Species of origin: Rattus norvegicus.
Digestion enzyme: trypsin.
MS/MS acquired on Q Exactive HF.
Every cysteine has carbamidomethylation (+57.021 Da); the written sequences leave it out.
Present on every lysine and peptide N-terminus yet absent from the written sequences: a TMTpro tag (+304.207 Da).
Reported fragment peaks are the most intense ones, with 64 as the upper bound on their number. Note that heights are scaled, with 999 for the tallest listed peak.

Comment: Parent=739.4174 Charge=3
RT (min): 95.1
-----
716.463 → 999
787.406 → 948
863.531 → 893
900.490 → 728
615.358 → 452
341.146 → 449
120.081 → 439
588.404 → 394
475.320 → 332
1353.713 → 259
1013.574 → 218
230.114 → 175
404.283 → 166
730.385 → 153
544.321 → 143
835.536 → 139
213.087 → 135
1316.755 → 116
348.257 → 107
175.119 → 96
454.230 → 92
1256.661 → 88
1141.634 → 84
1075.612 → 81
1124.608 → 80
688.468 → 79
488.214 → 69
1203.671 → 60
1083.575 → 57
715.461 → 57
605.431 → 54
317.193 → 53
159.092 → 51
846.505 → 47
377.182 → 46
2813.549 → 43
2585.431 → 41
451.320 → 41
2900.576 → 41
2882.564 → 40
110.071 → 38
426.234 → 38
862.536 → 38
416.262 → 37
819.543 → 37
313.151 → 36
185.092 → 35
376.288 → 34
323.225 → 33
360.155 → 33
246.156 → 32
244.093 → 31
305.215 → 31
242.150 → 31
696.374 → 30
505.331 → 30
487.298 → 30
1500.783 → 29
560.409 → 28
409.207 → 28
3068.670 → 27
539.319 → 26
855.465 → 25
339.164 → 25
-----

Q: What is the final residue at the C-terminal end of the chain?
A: R, that is, arginine.

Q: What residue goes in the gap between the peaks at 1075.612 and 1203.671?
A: With a residue mass of 128.059, glutamine (Q) matches the gap of 128.059.

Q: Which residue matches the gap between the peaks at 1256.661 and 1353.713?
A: Gap: 97.052 | Match: proline (P) | Residue mass: 97.053

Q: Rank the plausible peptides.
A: VALQFPDQLLGDAGAVAAR
Reliability: 0.99

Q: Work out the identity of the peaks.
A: 175.12 [y1] | 246.16 [y2] | 317.19 [y3] | 416.26 [y4] | 487.30 [y5] | 544.32 [y6] | 615.36 [y7] | 730.39 [y8] | 787.41 [y9] | 900.49 [y10] | 1013.57 [y11] | 1141.63 [y12] | 1256.66 [y13] | 1353.71 [y14] | 1500.78 [y15] | 404.28 [b1] | 475.32 [b2] | 588.40 [b3] | 716.46 [b4] | 863.53 [b5] | 1075.61 [b7] | 1203.67 [b8] | 1316.76 [b9] | 1124.61 [y12-17] | 846.51 [b5-17] | 376.29 [a1] | 560.41 [a3] | 688.47 [a4] | 835.54 [a5] | 185.09 [int(PD-28)] | 213.09 [int(PD)] | 242.15 [int(LQ)] | 244.09 [int(DQ)] | 341.15 [int(PDQ)] | 360.16 [int(FPD)] | 454.23 [int(PDQL)] | 488.21 [int(QFPD)] | 120.08 [F immonium] | 305.22 [whole tag]